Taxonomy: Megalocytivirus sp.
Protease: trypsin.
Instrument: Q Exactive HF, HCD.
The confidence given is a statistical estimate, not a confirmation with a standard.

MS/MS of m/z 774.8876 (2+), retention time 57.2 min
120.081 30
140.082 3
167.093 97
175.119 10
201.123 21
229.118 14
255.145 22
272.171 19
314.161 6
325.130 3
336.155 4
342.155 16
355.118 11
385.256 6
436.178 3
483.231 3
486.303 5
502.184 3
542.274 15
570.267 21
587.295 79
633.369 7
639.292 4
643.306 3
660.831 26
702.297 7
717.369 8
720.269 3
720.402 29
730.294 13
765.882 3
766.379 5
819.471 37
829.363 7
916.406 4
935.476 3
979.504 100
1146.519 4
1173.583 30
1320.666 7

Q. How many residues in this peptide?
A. A total of 12 residues.

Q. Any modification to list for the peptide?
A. Yes, the peptide has carbamidomethylation on H4 and carbamidomethylation on C5.

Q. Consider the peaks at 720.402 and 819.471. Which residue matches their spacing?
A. The observed gap, 99.069, agrees with the residue mass of valine (V), 99.068.

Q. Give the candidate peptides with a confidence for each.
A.
1. DLFH[Carbamidomethyl]C[Carbamidomethyl]VSFTLPR (90%)

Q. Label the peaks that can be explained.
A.
175.119	y1 +R
272.171	y2 +P
385.256	y3 +L
486.303	y4 +T
633.369	y5 +F
720.402	y6 +S
819.471	y7 +V
979.504	y8 +C[Carbamidomethyl]
1173.583	y9 +H[Carbamidomethyl]
587.295	y9²⁺
660.831	y10²⁺ +F
717.369	y11²⁺ +L
229.118	b2 +DL
570.267	b4 +FH[Carbamidomethyl]
730.294	b5 +C[Carbamidomethyl]
829.363	b6 +V
916.406	b7 +S
255.145	y2-NH3
201.123	a2
542.274	a4
702.297	a5
765.882	prec-H2O²⁺
766.379	prec-NH3²⁺
314.161	internal FH[Carbamidomethyl]-CO
336.155	internal SFT
342.155	internal FH[Carbamidomethyl]
355.118	internal H[Carbamidomethyl]C[Carbamidomethyl]
502.184	internal FH[Carbamidomethyl]C[Carbamidomethyl]
120.081	Imm-F

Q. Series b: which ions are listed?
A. b2, b4, b5, b6 and b7.

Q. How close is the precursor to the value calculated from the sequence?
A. The calculated m/z comes out at 774.8850, for an error of +3.3 ppm.

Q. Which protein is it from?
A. Alpha-2-macroglobulin (A2M, Q7SIH1, Bos taurus), residues 82 to 93.

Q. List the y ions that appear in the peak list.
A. y1, y2, y3, y4, y5, y6, y7, y8, y9, y10 and y11.